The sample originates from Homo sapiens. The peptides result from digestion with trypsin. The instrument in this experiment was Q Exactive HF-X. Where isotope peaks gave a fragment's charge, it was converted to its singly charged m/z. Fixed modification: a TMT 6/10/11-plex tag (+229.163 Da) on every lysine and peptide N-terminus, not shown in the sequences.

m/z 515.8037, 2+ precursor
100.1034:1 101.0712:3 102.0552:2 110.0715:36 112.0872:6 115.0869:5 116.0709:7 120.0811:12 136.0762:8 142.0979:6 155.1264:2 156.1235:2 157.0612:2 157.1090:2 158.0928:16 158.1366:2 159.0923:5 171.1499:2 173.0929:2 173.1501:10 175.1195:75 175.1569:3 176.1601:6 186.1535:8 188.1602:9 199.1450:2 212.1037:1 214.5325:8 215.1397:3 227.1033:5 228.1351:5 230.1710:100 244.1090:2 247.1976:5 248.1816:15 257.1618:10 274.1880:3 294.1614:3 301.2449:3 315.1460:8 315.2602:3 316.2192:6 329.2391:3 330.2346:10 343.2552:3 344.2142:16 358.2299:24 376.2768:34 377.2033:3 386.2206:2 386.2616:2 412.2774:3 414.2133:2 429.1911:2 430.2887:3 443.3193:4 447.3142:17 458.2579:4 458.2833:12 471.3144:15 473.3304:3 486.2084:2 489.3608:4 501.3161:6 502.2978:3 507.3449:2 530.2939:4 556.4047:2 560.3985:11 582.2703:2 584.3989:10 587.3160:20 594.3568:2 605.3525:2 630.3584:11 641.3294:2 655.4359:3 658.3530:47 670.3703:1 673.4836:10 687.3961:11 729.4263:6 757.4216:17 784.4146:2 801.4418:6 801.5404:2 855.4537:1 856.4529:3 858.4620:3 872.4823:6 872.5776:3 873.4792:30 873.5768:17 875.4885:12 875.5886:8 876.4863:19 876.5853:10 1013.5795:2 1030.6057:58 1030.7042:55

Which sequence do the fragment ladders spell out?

The neutral mass is 1029.593 Da for the 2+ precursor at m/z 515.8037.

y series, reading in from the C-terminus, initial value water plus a proton (19.018):
y1 175.1195: +156.1017 = R
y2 274.1880: +99.0685 = V
y ion 501.3161: +227.1281 = a gap (could be A + R, or L/I + N, or Q + V, in either order)
y ion 687.3961: +186.0800 = W
What remains between the final y ion and the whole peptide (MH+)? 343.20 = N with the terminal +229.16

Reading from the N-terminal end, the b series starts at a proton (1.007):
b1 344.2142: +343.2069 = N with the terminal +229.16
b2 530.2939: +186.0797 = W
b3 587.3160: +57.0221 = G
b4 658.3530: +71.0370 = A
b5 757.4216: +99.0686 = V
MH+ less water exceeds the last b ion by 255.17, corresponding to a gap (could be R + V, in either order)

This spectrum was matched to NWGAVVR, which has a computed mass of 1029.592 Da.

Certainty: highly likely, 95%
Peak annotations: 112.0872 = Imm-R-NH3; 157.1090 = y1-H2O; 158.0928 = y1-NH3; 159.0923 = Imm-W; 175.1195 = y1; 228.1351 = internal GAV; 230.1710 = tag ion; 257.1618 = y2-NH3; 274.1880 = y2; 315.1460 = internal WGA; 316.2192 = a1; 344.2142 = b1; 414.2133 = internal WGAV; 501.3161 = y5; 502.2978 = a2; 530.2939 = b2; 587.3160 = b3; 630.3584 = a4; 641.3294 = b4-NH3; 658.3530 = b4; 670.3703 = y6-NH3; 687.3961 = y6; 729.4263 = a5; 757.4216 = b5; 1030.6057 = precursor